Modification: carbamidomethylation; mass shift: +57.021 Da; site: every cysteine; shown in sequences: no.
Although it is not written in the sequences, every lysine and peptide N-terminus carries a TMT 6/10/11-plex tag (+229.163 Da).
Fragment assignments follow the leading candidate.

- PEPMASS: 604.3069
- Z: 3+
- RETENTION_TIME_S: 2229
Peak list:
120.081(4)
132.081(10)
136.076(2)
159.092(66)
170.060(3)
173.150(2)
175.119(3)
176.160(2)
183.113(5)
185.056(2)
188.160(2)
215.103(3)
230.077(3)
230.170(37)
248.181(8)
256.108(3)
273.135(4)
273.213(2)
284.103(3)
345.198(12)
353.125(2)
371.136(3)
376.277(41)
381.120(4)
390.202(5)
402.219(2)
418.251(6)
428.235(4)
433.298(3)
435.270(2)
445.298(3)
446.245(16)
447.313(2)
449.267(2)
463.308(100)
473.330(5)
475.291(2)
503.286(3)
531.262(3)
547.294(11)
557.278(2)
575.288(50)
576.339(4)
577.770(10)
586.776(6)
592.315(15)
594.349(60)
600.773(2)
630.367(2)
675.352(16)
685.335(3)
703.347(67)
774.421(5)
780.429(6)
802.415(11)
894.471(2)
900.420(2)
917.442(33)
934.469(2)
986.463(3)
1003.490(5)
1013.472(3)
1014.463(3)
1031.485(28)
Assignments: [(159.092, "imm W"), (215.103, "internal VD"), (230.077, "internal DN"), (230.170, "tag ion"), (345.198, "b1"), (376.277, "y1"), (418.251, "a2"), (428.235, "b2-H2O"), (445.298, "y2-H2O"), (446.245, "b2"), (463.308, "y2"), (547.294, "a3"), (557.278, "b3-H2O"), (575.288, "b3"), (576.339, "y3-H2O"), (594.349, "y3"), (675.352, "a4"), (685.335, "b4-H2O"), (703.347, "b4"), (774.421, "a5"), (780.429, "y4"), (802.415, "b5"), (894.471, "y5"), (900.420, "b6-NH3"), (917.442, "b6"), (1003.490, "a7"), (1013.472, "b7-H2O"), (1014.463, "b7-NH3"), (1031.485, "b7")]
Interpretation: DTEQVDNWMSK [0.99]
Modifications: only the fixed ones; Monoisotopic mass: 1809.8973 Da; Share of listed intensity explained: 82%; Bond coverage: 10 of 10; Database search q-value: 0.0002

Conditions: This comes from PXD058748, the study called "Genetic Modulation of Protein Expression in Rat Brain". Sample source (organism): Rattus norvegicus. Proteins were digested with trypsin. These are HCD spectra acquired on Orbitrap Fusion.